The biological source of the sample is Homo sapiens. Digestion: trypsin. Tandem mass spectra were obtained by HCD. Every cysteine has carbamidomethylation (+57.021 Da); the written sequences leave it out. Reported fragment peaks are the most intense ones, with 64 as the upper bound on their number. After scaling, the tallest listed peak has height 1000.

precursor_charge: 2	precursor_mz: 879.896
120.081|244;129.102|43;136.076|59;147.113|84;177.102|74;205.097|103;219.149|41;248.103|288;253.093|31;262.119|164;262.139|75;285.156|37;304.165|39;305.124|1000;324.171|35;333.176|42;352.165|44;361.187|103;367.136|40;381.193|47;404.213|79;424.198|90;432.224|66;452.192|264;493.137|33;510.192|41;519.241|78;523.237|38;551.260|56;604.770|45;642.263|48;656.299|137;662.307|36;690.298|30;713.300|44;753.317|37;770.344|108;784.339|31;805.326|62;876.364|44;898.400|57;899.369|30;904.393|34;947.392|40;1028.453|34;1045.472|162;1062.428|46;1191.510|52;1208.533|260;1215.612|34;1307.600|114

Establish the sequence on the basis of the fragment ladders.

Neutral precursor mass: 1757.777 Da, from m/z 879.896 at charge 2+.

The y series goes from the C-terminus, and its starting value is water plus a proton (19.018):
y1 147.113: +128.095 = K
y2 262.139: +115.026 = D
y3 333.176: +71.037 = A
y4 404.213: +71.037 = A
y5 519.241: +115.028 = D
y6 656.299: +137.058 = H
y7 770.344: +114.045 = N
y8 898.400: +128.056 = Q
y9 1045.472: +147.072 = F
y10 1208.533: +163.061 = Y
y11 1307.600: +99.067 = V
Gap between the last y ion and the whole peptide (MH+): 451.18 = residues not identified by this step

b-ion series, N-terminus onward, starting at 1.007 (a proton):
b? 248.103: +247.096 = residues not identified by this step
b? 305.124: +57.021 = G
b? 452.192: +147.068 = F
b? 551.260: +99.068 = V

Putting the steps together: [gap 247.096]GFVYFQNHDAADK. This is not a full sequence.

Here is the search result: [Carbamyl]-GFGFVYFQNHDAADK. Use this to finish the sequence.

The gap of 247.096 is [Carbamyl]-GF, calculated 247.096.
Whole peptide: calculated 1757.780 Da, measured 1757.777.

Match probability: 99%
What each peak is: 147.113 y1, 262.139 y2, 333.176 y3, 404.213 y4, 519.241 y5, 656.299 y6, 770.344 y7, 898.400 y8, 1045.472 y9, 523.237 y9++, 1208.533 y10, 604.770 y10++, 1307.600 y11, 248.103 b2, 305.124 b3, 452.192 b4, 551.260 b5, 129.102 y1-H2O, 753.317 y7-NH3, 1191.510 y10-NH3, 424.198 a4, 177.102 int. FG-CO, 205.097 int. FG, 253.093 int. HD, 304.165 int. GFV, 352.165 int. FGF, 367.136 int. NHD, 120.081 imm F, 136.076 imm Y